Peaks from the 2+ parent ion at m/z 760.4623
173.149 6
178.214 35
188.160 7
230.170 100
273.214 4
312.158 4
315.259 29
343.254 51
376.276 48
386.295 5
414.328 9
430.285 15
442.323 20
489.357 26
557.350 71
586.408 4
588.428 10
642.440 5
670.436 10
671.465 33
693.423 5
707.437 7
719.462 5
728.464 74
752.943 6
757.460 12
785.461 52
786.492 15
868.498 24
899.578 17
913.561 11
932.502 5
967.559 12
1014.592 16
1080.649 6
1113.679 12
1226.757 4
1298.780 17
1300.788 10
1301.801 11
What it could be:
  [+229.1629]-LVDLDM[+15.9949]VLK[+229.1629]	0.99
PTMs: a TMT 6/10/11-plex tag on the N-terminus, oxidation on M6 and a TMT 6/10/11-plex tag on K9
Mass error: +0.2 ppm
Cleavages seen: 8 of 8
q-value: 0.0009
Organism: Mus musculus
Specificity: one end was not made by the enzyme
Order taken from the database: none
Fragment matches: 376.276 (y1); 489.357 (y2); 588.428 (y3); 343.254 (b1); 442.323 (b2); 557.350 (b3); 670.436 (b4); 785.461 (b5); 932.502 (b6); 671.465 (y4-CH4SO); 786.492 (y5-CH4SO); 899.578 (y6-CH4SO); 1113.679 (y8-CH4SO); 868.498 (b6-CH4SO); 1080.649 (b8-CH4SO); 315.259 (a1); 414.328 (a2); 642.440 (a4); 728.464 (p-CH4SO++); 230.170 (whole tag)

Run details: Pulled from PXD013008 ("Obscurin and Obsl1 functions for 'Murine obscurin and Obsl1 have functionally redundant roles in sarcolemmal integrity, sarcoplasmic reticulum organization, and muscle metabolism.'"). Organism of origin: Mus musculus. Conditions of this sample: run type: fraction series; material: tibialis anterior muscle. The protease here was trypsin. Peptides were fragmented with HCD and the spectra were recorded on LTQ Orbitrap Elite.